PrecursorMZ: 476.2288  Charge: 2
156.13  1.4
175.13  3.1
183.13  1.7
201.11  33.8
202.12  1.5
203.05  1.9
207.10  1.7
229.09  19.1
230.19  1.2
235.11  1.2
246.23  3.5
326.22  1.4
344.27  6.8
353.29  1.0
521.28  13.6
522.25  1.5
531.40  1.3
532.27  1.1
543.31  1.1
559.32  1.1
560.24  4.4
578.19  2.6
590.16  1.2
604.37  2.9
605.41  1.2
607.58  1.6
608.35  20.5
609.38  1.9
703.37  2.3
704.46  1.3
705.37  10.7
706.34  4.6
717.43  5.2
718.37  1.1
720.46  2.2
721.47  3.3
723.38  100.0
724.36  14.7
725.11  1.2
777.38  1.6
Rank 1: DIDSFQAR (confidence 99%)
Mods: none | Formula: C40H62N12O15 | Monoisotopic mass: 950.4458 Da | Mass error: -2.8 ppm | Bond coverage: 6 of 7 | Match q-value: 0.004 | Protein match: Chorismate synthase (aroC, Q6MHP7) | Residues: 181-188 | Observed mass: 950.443 Da
Labelled peaks:
156.13  1.4 = ?
175.13  3.1 = y1
183.13  1.7 = ?
201.11  33.8 = a2
202.12  1.5 = ?
203.05  1.9 = ?
207.10  1.7 = ?
229.09  19.1 = b2
230.19  1.2 = ?
235.11  1.2 = ?
246.23  3.5 = y2
326.22  1.4 = ?
344.27  6.8 = b3
353.29  1.0 = ?
521.28  13.6 = y4
522.25  1.5 = y4 isotope
531.40  1.3 = ?
532.27  1.1 = ?
543.31  1.1 = ?
559.32  1.1 = ?
560.24  4.4 = b5-H2O
578.19  2.6 = b5
590.16  1.2 = ?
604.37  2.9 = ?
605.41  1.2 = ?
607.58  1.6 = ?
608.35  20.5 = y5
609.38  1.9 = y5 isotope
703.37  2.3 = ?
704.46  1.3 = ?
705.37  10.7 = y6-H2O
706.34  4.6 = ?
717.43  5.2 = ?
718.37  1.1 = ?
720.46  2.2 = ?
721.47  3.3 = ?
723.38  100.0 = y6
724.36  14.7 = y6 isotope
725.11  1.2 = ?
777.38  1.6 = ?

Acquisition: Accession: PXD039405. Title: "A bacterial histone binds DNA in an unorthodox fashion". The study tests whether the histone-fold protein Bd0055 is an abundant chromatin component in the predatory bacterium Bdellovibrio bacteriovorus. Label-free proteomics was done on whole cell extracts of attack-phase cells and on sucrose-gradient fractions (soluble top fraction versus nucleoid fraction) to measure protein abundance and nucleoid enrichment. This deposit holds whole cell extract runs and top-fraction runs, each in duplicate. Sample details: organism: Bdellovibrio bacteriovorus; material: cells; extract: sucrose gradient top fraction (soluble cytosolic proteins); method: LTQ Orbitrap Velos, CID, 120 min stepped gradient. The protease here was trypsin. Fragmentation by CID. Fragment tolerance: 0.5 m/z.